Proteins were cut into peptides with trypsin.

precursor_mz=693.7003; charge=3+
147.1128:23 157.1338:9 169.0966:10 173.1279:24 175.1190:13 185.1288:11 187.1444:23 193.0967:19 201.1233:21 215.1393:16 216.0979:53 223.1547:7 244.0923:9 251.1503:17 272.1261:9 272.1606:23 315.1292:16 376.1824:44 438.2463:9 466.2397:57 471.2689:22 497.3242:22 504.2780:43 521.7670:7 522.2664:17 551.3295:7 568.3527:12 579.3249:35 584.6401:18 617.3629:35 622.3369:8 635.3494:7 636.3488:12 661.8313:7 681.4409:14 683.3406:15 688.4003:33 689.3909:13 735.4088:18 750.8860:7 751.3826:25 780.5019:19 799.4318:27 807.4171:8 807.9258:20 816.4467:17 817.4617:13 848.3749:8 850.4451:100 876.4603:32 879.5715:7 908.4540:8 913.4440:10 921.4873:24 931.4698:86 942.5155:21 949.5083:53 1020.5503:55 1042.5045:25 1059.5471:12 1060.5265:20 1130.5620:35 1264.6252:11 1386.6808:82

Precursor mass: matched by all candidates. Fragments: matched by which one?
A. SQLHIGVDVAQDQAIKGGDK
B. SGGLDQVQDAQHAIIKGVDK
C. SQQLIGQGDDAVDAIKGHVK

The answer is A, SQLHIGVDVAQDQAIKGGDK. b and y ions that find a matching peak: 19 for A, 1 for B and 4 for C.

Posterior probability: 99%
Peak assignments:
mz,ion
147.1128,y1+
376.1824,y4+
504.2780,y5+
617.3629,y6+
688.4003,y7+
816.4467,y8+
931.4698,y9+
1059.5471,y10+
1130.5620,y11+
750.8860,y15++
807.4171,y16++
216.0979,b2+
466.2397,b4+
579.3249,b5+
636.3488,b6+
735.4088,b7+
850.4451,b8+
949.5083,b9+
1020.5503,b10+
799.4318,y8-NH3+
1042.5045,y10-NH3+
521.7670,y10-NH3++
438.2463,a4+
551.3295,a5+
157.1338,int. AI-CO
185.1288,int. AI
223.1547,int. LH-CO
244.0923,int. QD
251.1503,int. LH
272.1261,int. GVD
315.1292,int. AQD